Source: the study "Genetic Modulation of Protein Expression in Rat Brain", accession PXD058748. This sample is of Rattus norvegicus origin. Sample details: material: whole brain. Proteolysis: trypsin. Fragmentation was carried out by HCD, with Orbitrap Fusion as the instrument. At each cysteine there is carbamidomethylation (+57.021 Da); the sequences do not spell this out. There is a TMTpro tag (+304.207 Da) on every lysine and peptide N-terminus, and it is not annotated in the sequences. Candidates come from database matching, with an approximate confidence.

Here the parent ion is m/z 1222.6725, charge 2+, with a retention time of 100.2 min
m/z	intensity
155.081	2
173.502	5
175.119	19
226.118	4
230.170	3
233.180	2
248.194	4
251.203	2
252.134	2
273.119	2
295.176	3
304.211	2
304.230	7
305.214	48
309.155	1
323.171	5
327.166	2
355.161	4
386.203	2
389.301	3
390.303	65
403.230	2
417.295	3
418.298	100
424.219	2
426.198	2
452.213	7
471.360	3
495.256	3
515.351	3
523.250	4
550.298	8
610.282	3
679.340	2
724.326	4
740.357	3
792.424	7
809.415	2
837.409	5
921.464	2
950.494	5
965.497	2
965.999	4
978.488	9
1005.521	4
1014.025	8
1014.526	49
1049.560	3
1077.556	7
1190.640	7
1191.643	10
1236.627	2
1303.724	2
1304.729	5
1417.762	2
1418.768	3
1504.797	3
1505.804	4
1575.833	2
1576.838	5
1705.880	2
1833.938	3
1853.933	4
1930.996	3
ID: IPPGAEASNILVGELEFLDR
Chance of being right: 0.99
PTMs: only the fixed ones; Share of listed intensity explained: 70%; Backbone bonds with an ion: 15 of 19; Protein: Sodium-driven chloride bicarbonate exchanger (Slc4a10, Q80ZA5); Location: 324-343; Measured neutral mass: 2443.330 Da; Residues whose order the peaks leave open: P3-E6, L18-D19
Ion assignments:
  418.298 b1
  390.303 a1
  305.214 tag ion
  175.119 y1
  1191.643 y10 M+1
  978.488 y8
  1014.025 y19²⁺
  550.298 y4
  1190.640 y10
  1077.556 y9
  792.424 y6
  452.213 int(PPGAE)
  323.171 int(PPGA)
  355.161 int(PGAE)
  965.999 y18²⁺ M+1
  523.250 int(PPGAEA)
  1505.804 y13 M+1
  226.118 int(PGA)
  515.351 b2
  1504.797 y13
  965.497 y18²⁺
  426.198 int(PGAEA)
  679.340 y5
  273.119 y2-NH3
  403.230 y3
  155.081 int(PG)
  252.134 int(PPG)
  1303.724 y11
  386.203 y3-NH3
  1575.833 y14
  1417.762 y12
  921.464 y7